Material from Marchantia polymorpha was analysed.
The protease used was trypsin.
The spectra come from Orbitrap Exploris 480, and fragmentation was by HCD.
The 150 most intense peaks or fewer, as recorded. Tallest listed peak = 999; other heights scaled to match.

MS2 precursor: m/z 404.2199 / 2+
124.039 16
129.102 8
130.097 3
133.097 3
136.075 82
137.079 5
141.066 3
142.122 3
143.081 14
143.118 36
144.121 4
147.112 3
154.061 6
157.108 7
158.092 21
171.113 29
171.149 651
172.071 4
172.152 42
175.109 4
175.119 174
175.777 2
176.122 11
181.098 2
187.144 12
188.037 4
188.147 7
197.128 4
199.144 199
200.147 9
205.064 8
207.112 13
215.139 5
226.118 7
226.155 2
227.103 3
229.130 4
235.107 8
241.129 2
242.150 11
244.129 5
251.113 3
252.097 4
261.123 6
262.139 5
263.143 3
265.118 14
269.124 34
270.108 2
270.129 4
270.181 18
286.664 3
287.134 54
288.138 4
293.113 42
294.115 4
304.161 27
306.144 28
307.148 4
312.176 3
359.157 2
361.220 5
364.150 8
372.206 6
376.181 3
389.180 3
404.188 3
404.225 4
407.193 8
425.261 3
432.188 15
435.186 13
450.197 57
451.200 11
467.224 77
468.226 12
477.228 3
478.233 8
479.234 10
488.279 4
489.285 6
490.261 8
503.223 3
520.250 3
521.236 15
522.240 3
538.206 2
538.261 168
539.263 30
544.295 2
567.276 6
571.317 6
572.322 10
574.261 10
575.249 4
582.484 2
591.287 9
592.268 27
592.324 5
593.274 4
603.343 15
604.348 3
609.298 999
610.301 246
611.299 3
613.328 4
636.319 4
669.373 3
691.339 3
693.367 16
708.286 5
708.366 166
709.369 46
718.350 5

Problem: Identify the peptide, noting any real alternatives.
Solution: VVAAYER, secure

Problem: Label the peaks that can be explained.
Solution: 175.119 y1, 304.161 y2, 467.224 y3, 538.261 y4, 609.298 y5, 708.366 y6, 199.144 b2, 270.181 b3, 157.108 y1-H2O, 158.092 y1-NH3, 287.134 y2-NH3, 450.197 y3-NH3, 520.250 y4-H2O, 521.236 y4-NH3, 261.123 y4-NH3++, 591.287 y5-H2O, 592.268 y5-NH3, 691.339 y6-NH3, 171.149 a2, 143.081 int. AA, 143.118 int. VA-CO, 171.113 int. VA, 207.112 int. AY-CO, 235.107 int. AY, 242.150 int. VAA, 265.118 int. YE-CO, 293.113 int. YE, 306.144 int. AAY, 364.150 int. AYE, 435.186 int. AAYE, 136.075 imm. Y, 137.079 imm. Y 13C, 144.121 int. VA-CO 13C, 172.152 a2 13C, 176.122 y1 13C, 200.147 b2 13C, 288.138 y2-NH3 13C, 294.115 int. YE 13C, 307.148 int. AAY 13C, 451.200 y3-NH3 13C, 468.226 y3 13C, 522.240 y4-NH3 13C, 539.263 y4 13C, 593.274 y5-NH3 13C, 610.301 y5 13C, 611.299 y5 13C2, 709.369 y6 13C

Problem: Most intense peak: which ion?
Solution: m/z 609.298: y5, the last 5 residues (AAYER), charge 1+.

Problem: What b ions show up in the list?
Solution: b2 and b3.